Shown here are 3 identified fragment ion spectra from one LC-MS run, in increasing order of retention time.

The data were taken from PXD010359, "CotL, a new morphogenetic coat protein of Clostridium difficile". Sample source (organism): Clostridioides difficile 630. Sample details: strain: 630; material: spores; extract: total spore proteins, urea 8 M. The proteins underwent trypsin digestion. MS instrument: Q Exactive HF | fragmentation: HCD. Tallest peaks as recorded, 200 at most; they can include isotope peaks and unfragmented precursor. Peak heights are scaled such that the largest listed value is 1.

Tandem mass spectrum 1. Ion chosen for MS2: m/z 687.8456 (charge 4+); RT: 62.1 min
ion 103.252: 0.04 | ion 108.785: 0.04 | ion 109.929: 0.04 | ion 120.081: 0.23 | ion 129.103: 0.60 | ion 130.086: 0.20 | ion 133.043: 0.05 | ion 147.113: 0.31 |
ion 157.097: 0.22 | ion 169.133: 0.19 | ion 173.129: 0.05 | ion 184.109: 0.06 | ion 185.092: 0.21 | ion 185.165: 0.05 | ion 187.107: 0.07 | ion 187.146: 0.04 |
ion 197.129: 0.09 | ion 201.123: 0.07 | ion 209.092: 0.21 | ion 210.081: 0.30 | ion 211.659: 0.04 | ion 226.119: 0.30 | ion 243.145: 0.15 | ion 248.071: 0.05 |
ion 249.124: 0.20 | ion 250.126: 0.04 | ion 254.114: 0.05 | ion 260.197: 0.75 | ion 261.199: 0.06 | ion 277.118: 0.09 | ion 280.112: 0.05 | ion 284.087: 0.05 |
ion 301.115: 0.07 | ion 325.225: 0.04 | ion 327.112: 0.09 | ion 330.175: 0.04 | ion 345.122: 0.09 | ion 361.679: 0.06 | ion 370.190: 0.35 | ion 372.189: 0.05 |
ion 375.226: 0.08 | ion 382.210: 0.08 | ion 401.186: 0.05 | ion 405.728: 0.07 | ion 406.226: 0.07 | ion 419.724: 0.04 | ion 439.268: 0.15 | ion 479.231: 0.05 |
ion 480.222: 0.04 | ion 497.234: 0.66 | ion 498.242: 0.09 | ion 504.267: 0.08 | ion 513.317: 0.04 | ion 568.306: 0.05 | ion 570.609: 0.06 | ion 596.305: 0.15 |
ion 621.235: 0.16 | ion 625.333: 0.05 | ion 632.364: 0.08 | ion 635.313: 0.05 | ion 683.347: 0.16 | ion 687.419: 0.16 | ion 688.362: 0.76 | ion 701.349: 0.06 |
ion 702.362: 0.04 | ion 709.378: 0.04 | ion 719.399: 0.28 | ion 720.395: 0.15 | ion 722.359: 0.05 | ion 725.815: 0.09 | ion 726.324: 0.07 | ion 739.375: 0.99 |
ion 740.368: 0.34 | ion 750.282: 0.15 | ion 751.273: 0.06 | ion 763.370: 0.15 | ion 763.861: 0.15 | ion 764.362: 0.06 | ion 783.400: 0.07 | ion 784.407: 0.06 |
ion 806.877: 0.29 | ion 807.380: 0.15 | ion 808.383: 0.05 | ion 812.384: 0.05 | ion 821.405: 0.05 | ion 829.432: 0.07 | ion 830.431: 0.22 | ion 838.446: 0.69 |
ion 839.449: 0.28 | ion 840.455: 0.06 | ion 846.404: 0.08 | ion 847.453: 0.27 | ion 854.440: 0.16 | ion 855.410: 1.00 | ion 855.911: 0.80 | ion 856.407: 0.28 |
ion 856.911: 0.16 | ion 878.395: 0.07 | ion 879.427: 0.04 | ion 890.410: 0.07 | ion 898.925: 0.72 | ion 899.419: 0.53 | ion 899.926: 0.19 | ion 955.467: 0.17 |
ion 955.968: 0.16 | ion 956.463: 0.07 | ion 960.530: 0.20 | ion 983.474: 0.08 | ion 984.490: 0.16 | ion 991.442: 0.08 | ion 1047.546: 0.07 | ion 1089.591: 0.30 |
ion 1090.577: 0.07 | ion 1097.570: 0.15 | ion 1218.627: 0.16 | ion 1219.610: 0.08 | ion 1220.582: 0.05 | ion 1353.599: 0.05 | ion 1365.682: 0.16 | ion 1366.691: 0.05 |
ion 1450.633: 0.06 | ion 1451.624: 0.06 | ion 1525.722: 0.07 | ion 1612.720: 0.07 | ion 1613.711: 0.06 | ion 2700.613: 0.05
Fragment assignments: 855.410 -> y14^2; 739.375 -> b7; 855.911 -> y14^2 13C; 260.197 -> y2; 898.925 -> y15^2; 838.446 -> b8; 497.234 -> internal PVGQD; 129.103 -> y1-H2O; 899.419 -> y15^2 13C; 370.190 -> b7^2; 147.113 -> y1; 226.119 -> b2-NH3; 1089.591 -> y9; 806.877 -> y13^2; 719.399 -> y6; 839.449 -> b8 13C; 856.407 -> y14^2 13C2; 847.453 -> y7; 120.081 -> immonium F; 830.431 -> y7-NH3; 157.097 -> internal VG; 185.092 -> internal SP; 130.086 -> y1-NH3; 249.124 -> internal FE-CO; 960.530 -> y8; 899.926 -> y15^2 13C2; 169.133 -> internal PV-CO; 955.467 -> y16^2; 955.968 -> y16^2 13C; 1218.627 -> y10; 1365.682 -> y11; 683.347 -> y11^2; 621.235 -> internal PSC[+57.0215]FE; 856.911 -> y14^2 13C3; 439.268 -> b4; 763.370 -> y12^2; 807.380 -> y13^2 13C; 596.305 -> internal PVGQDV; 750.282 -> internal PSC[+57.0215]FEE; 243.145 -> b2; 197.129 -> internal PV; 277.118 -> internal FE; 498.242 -> internal PVGQD 13C; 345.122 -> internal PSC[+57.0215]; 327.112 -> internal PSC[+57.0215]-H2O; 504.267 -> y4; 846.404 -> y14-H2O^2; 375.226 -> y3; 382.210 -> internal PVGQ; 632.364 -> y5; 201.123 -> internal IS; 1525.722 -> y12; 956.463 -> y16^2 13C2; 1612.720 -> y13; 890.410 -> y15-NH3^2; 301.115 -> internal GQD; 829.432 -> y7-H2O; 261.199 -> y2 13C; 570.609 -> y14^3; 840.455 -> b8 13C2; 1613.711 -> y13 13C; 361.679 -> b7-NH3^2; 248.071 -> internal SC[+57.0215]; 821.405 -> b8-NH3; 568.306 -> b11^2; 1366.691 -> y11 13C; 722.359 -> b7-NH3; 173.129 -> internal IS-CO; 133.043 -> immonium C(cam); 419.724 -> b8^2; 325.225 -> internal KPV; 702.362 -> y6-NH3; 250.126 -> internal FE-CO 13C
Likeliest peptide: NKPVGQDVISPSC[+57.0215]FEEIQSKEDLK isolated at M+1
How sure: 99%
Explained intensity: 76%

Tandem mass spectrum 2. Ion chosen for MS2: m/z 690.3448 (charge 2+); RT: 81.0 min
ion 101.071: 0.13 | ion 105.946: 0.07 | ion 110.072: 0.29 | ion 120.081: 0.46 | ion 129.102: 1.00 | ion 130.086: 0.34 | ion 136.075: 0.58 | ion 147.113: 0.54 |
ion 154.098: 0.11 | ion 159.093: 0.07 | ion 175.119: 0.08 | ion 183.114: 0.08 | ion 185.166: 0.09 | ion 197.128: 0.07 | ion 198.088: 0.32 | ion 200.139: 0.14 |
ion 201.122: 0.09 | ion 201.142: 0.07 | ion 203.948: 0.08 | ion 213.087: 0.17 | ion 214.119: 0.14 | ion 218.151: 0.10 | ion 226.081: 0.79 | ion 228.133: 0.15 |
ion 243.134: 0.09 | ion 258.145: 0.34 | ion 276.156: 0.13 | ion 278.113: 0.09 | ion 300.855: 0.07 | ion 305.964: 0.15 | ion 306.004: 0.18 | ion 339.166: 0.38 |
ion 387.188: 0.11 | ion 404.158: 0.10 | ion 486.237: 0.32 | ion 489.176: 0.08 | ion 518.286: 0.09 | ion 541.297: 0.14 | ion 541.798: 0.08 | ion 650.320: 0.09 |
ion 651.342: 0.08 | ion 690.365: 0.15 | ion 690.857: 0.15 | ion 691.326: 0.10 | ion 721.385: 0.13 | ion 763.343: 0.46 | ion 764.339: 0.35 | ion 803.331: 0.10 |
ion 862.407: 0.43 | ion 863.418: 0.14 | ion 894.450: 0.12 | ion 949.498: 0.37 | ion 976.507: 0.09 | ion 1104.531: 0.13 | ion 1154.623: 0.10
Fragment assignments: 129.102 -> y1-H2O; 226.081 -> b2; 136.075 -> immonium Y; 147.113 -> y1; 120.081 -> immonium F; 763.343 -> b6; 862.407 -> b7; 339.166 -> b3; 764.339 -> b6 13C; 130.086 -> y1-NH3; 258.145 -> y2-H2O; 198.088 -> a2; 486.237 -> b4; 863.418 -> b7 13C; 214.119 -> internal NV; 101.071 -> a1; 276.156 -> y2; 1104.531 -> b9; 894.450 -> y7; 387.188 -> y3-H2O; 1154.623 -> y9; 278.113 -> internal YN; 518.286 -> y4; 243.134 -> internal LE
Likeliest peptide: QD[-18.0106]LFYNVLEEK
How sure: 85%
Precursor mass error: -1.3 ppm; Explained intensity: 67%

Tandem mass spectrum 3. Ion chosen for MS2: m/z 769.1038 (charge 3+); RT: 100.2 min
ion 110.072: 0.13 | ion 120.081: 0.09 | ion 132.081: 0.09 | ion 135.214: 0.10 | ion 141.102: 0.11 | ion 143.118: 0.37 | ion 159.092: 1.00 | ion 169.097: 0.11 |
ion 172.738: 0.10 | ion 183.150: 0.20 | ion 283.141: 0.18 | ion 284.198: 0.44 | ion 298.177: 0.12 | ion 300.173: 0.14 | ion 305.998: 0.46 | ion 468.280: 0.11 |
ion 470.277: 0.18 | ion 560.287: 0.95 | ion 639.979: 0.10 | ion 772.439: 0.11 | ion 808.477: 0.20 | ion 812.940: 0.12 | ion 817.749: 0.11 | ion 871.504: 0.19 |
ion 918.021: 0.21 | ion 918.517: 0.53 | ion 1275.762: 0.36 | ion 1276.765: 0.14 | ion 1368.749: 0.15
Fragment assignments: 159.092 -> immonium W; 560.287 -> y5; 918.517 -> y17^2 13C; 284.198 -> b3; 143.118 -> a2; 918.021 -> y17^2; 871.504 -> y8; 470.277 -> b4; 283.141 -> internal PAN; 300.173 -> internal IW; 110.072 -> immonium H; 812.940 -> y15^2; 298.177 -> internal PLS; 772.439 -> y7; 141.102 -> internal AP-CO; 468.280 -> internal PLSVA; 169.097 -> internal AP
Likeliest peptide: GIIWPLSVAPYHVVIVPANMK isolated at M+1
How sure: 90%
Explained intensity: 70%